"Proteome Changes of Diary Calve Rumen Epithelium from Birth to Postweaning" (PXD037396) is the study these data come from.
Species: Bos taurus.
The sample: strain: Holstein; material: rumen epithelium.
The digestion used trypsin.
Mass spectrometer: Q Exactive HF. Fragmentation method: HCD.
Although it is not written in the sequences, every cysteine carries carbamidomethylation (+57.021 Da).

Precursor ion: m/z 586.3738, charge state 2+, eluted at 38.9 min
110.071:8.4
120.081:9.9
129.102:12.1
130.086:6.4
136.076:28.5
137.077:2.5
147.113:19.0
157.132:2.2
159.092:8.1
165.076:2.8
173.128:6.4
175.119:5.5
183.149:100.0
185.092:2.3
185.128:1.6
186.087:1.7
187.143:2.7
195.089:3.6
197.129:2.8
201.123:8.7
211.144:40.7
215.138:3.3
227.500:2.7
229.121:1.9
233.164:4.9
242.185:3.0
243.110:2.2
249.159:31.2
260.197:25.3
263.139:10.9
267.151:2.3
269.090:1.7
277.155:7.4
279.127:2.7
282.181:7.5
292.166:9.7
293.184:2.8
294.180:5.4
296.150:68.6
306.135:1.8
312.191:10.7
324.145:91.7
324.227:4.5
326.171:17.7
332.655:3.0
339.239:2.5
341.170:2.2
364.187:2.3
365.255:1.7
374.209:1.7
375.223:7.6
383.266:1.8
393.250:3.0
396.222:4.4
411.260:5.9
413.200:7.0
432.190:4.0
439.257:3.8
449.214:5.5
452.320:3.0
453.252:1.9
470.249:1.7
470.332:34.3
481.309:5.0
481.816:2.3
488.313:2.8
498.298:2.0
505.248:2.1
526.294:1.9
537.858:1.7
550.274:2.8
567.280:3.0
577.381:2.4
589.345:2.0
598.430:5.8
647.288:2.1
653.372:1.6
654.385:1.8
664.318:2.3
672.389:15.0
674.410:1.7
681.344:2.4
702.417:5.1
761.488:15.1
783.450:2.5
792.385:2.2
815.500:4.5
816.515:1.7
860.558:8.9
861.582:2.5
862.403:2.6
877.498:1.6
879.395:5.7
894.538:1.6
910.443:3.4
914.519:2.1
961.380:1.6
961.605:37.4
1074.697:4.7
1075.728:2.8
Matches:
* PITVYKPIIK, 0.99
PTMs: none; Chemical formula: C58H98N12O13; Theoretical neutral mass: 1170.7376 Da; Precursor error: -3.9 ppm; Bond coverage: 8 of 9; Source protein: Periostin variant 3 (J9QDG1); Protein positions: 122-131; Organism: Bos taurus; Peptide ends: one end was not made by the enzyme
Peak identities: 129.102 is y(1)-H2O; 130.086 is y(1)-NH3; 136.076 is immonium Y; 137.077 is immonium Y+i; 147.113 is y(1); 173.128 is internal-TV-CO; 183.149 is a(2); 187.143 is internal-IT-CO; 197.129 is internal-IT-H2O; 201.123 is internal-TV; 211.144 is b(2); 215.138 is internal-IT; 242.185 is y(2)-H2O; 260.197 is y(2); 263.139 is internal-VY; 292.166 is internal-YK; 294.180 is b(3)-H2O; 312.191 is b(3); 324.227 is internal-PII; 339.239 is internal-KPI; 364.187 is internal-TVY; 383.266 is a(4); 393.250 is b(4)-H2O; 411.260 is b(4); 452.320 is y(4)-H2O; 470.332 is y(4); 481.309 is y(8)(2+); 598.430 is y(5); 702.417 is b(6); 761.488 is y(6); 860.558 is y(7); 894.538 is b(8)-H2O; 961.605 is y(8); 1074.697 is y(9)